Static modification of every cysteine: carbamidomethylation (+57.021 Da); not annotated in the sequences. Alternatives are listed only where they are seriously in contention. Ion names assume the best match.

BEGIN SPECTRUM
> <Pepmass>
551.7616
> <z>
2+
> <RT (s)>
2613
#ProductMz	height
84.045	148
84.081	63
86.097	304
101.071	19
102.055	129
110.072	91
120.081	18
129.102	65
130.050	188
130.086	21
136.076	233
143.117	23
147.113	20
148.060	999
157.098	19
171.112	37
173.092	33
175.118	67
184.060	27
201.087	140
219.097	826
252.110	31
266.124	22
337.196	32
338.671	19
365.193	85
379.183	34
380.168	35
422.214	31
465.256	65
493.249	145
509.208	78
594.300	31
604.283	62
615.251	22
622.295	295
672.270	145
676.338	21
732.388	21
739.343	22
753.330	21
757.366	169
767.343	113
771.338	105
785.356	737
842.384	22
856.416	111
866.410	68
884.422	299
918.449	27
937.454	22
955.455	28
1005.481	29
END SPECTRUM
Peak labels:
mz,ion
148.060,y1
219.097,y2
171.112,b2
365.193,b4
422.214,b5
493.249,b6
622.295,b7
785.356,b8
884.422,b9
955.455,b10
130.050,y1-H2O
201.087,y2-H2O
604.283,b7-H2O
767.343,b8-H2O
866.410,b9-H2O
937.454,b10-H2O
143.117,a2
337.196,a4
465.256,a6
594.300,a7
757.366,a8
252.110,int. GGH
266.124,int. HGA
84.045,Imm-E-H2O
86.097,Imm-L/I
102.055,Imm-E
110.072,Imm-H
136.076,Imm-Y
Top hit: IGGHGAEYVAE (0.99)
Mods: none | Formula: C48H71N13O17 | Cleavages seen: 8 of 10 | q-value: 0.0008 | Precursor neutral mass: 1101.509 Da | Termini: one end was not made by the enzyme | Order taken from the database: I1-G2, G3-H4

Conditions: Digestion of the proteins employed trypsin. Instrument: Q Exactive Plus.